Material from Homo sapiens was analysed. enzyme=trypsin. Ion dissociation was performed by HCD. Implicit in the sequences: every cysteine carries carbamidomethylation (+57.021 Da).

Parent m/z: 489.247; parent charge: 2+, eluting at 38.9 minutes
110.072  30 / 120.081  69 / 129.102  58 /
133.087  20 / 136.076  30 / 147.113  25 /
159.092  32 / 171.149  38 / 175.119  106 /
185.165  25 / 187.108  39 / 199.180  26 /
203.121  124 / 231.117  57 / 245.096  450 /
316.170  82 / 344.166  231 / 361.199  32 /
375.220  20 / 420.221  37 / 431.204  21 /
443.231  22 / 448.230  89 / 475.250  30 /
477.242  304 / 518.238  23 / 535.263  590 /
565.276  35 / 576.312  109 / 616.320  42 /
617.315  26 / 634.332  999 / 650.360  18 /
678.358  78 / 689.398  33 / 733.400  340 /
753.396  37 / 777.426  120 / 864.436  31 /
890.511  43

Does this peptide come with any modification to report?
Yes: acetylation on the N-terminus.

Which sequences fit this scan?
[Acetyl]-AMVVSSWR, 99%

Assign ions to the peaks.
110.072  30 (?) / 120.081  69 (?) / 129.102  58 (?) /
133.087  20 (?) / 136.076  30 (?) / 147.113  25 (?) /
159.092  32 (W immonium) / 171.149  38 (?) / 175.119  106 (y1) /
185.165  25 (?) / 187.108  39 (int. VS) / 199.180  26 (?) /
203.121  124 (int. MV-CO) / 231.117  57 (int. MV) / 245.096  450 (b2) /
316.170  82 (a3) / 344.166  231 (b3) / 361.199  32 (y2) /
375.220  20 (?) / 420.221  37 (?) / 431.204  21 (y3-NH3) /
443.231  22 (b4) / 448.230  89 (y3) / 475.250  30 (?) /
477.242  304 (?) / 518.238  23 (y4-NH3) / 535.263  590 (y4) /
565.276  35 (?) / 576.312  109 (?) / 616.320  42 (y5-H2O) /
617.315  26 (?) / 634.332  999 (y5) / 650.360  18 (?) /
678.358  78 (?) / 689.398  33 (?) / 733.400  340 (y6) /
753.396  37 (?) / 777.426  120 (?) / 864.436  31 (y7) /
890.511  43 (?)

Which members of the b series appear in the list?
b2, b3 and b4.

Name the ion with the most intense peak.
m/z 634.332: y5, the last 5 residues (VSSWR), charge 1+.

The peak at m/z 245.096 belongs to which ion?
It is b2 at m/z 245.096: the first 2 residues (AM), charge 1+.